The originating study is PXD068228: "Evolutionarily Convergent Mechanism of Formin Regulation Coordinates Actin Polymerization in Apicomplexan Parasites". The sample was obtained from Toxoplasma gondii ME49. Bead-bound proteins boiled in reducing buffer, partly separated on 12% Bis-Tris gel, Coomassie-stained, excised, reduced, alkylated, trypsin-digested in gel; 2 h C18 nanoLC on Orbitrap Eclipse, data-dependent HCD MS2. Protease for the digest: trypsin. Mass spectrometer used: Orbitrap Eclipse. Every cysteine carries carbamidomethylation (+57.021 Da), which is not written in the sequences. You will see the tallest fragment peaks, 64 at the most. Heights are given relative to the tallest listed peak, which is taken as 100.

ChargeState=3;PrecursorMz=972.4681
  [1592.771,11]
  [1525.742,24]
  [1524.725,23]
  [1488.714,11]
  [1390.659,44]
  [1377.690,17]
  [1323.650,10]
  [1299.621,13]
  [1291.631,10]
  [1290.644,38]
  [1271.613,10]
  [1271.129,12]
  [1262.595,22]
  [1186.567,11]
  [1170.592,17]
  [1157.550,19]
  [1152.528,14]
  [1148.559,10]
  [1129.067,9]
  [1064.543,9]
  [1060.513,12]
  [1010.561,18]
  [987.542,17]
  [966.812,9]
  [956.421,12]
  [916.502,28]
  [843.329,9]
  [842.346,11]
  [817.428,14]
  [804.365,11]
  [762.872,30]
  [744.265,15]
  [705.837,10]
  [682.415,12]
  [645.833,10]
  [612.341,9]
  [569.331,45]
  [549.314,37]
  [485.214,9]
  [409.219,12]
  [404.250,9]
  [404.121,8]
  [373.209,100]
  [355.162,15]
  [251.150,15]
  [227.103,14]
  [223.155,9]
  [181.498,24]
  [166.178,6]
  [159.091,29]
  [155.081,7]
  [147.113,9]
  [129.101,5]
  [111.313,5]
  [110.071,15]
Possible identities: {"STWGAVGHGGLYHSQSPEAYFAHASGLK": "probable"}
Mods: none | Elemental formula: C132H187N37O39 | Explained intensity: 32% | Protein's organism: Toxoplasma gondii | Observed mass: 2914.382 Da | Residues the ladder does not order: S1-W3, G4-V6, G7-H8, G9-Y12, P17-E18, A19-A22, H23-A24, S25-L27
Marked peaks: y12 1290.644; imm W 159.091; y25-17^2+ 1262.595; y22^2+ 1157.550; y13 1377.690; imm H 110.071; b22^2+ 1152.528; y25^2+ 1271.129; y20^2+ 1060.513; b16-18^2+ 804.365; y14-17 1488.714; y15 1592.771; b12 1186.567; y22-18^2+ 1148.559; b14^2+ 705.837; y12^2+ 645.833; y1 147.113; y4 404.250; y10 1064.543; y6 612.341; b5-18 485.214; y1-18 129.101
Probably mixed in: HLLGQPNGVACDQPGAECGGDVLPVPEK, 3+, precursor 972.13. Ions: b2 251.150; y3 373.209; b5 549.314; y5 569.331; y6 682.415; b8 817.428; b9 916.502; b10 987.542; y12 1299.621; b13 1390.659